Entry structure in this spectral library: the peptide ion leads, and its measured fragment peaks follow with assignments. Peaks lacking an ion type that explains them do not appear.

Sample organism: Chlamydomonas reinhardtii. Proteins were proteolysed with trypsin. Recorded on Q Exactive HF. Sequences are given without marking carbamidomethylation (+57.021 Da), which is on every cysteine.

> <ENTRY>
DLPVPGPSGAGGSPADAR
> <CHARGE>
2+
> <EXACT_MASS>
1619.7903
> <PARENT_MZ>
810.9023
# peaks
- mz 246.156 | y 3 | ion y2
- mz 326.171 | y 4 | ion b3
- mz 529.269 | y 2 | ion y5
- mz 730.347 | y 8 | ion y8
- mz 801.386 | y 2 | ion y9
- mz 858.404 | y 8 | ion y10
- mz 945.433 | y 4 | ion y11
- mz 1042.489 | y 8 | ion y12
- mz 1099.508 | y 8 | ion y13
- mz 1179.548 | y 2 | ion y14-NH3
- mz 1196.566 | y 100 | ion y14
$$$$
Assignment confidence: almost certain